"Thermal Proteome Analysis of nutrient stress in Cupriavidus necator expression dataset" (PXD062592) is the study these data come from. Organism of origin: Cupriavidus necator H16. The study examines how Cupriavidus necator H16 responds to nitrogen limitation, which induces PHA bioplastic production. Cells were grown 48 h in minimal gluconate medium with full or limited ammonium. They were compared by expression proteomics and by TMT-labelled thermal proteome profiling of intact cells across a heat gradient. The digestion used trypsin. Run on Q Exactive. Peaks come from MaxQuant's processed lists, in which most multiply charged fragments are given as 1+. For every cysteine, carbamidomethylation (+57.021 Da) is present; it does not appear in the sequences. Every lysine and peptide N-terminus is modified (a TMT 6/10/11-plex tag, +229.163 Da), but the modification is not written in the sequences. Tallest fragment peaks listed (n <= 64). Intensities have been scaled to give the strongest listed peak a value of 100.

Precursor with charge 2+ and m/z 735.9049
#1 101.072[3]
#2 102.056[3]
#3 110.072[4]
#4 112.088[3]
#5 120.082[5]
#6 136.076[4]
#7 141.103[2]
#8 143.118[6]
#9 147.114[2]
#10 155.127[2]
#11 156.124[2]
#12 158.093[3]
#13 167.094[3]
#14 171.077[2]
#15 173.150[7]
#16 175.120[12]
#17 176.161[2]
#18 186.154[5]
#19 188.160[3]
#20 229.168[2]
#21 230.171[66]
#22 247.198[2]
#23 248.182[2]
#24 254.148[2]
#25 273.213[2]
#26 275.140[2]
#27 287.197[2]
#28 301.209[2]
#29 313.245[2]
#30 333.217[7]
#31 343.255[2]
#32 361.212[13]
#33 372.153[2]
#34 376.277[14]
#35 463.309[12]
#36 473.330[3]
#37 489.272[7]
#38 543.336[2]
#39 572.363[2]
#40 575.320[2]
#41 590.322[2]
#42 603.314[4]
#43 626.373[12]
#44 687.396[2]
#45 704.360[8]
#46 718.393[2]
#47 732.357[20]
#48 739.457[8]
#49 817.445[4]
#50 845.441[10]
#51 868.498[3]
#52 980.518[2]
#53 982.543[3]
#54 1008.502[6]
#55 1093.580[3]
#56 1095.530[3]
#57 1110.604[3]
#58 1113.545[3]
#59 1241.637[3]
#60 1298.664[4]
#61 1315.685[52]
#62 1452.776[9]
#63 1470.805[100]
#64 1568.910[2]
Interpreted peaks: 101.072 Q immonium | 102.056 E immonium | 136.076 Y immonium | 230.171 tag ion | 333.217 a1 | 361.212 b1 | 372.153 internal QNE | 376.277 y1 | 463.309 y2 | 489.272 b2 | 575.320 a3 | 603.314 b3 | 626.373 y3 | 704.360 a4 | 732.357 b4 | 739.457 y4 | 817.445 a5 | 845.441 b5 | 868.498 y5 | 982.543 y6 | 1008.502 b6 | 1093.580 y7-NH3 | 1095.530 b7 | 1110.604 y7 | 1470.805 parent
Best candidate: MQNEIYSK, probability 99%
Theoretical neutral mass: 1469.7954 Da; Matched intensity: 66%; Bond coverage: 7 of 7; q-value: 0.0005; From protein: Cbb3-type cytochrome c oxidase subunit (ccoP, Q0K9A9); Taxon: Cupriavidus necator; Measured neutral mass: 1469.795 Da; Order not shown by the fragments: none